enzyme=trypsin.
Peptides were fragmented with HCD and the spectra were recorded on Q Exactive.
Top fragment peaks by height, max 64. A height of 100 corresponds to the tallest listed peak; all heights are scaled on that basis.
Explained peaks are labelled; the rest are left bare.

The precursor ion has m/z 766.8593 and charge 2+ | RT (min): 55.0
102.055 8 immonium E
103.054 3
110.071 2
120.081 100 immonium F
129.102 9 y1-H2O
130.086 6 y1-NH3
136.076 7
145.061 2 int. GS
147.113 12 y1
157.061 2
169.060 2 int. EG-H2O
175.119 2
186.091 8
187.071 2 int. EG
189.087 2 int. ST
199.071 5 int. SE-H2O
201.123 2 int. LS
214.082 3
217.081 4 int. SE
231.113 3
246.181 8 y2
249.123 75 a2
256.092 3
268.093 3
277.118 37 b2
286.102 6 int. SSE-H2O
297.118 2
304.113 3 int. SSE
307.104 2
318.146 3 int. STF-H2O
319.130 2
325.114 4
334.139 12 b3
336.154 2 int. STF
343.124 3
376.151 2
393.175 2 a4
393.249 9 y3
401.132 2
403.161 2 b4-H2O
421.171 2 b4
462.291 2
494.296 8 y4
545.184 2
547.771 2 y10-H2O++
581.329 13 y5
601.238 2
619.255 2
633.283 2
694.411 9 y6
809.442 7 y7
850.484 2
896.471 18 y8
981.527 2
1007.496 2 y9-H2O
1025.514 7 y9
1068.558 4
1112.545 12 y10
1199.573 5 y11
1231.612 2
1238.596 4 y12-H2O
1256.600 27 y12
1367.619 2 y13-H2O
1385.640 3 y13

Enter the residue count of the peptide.
Its length is 14 residues.

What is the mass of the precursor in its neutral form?
From (m/z − 1.00728) × 2 we get 1531.704 Da.

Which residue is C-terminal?
Residue: lysine (K).

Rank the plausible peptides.
FEGSSESDLSTFVK
ID confidence: 99%

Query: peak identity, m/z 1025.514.
m/z 1025.514 is assigned as y9, that is, the last 9 residues (ESDLSTFVK), charge 1+.

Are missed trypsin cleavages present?
Count: 0.

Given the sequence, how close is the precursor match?
We calculate m/z 766.8594, so the error is -0.1 ppm.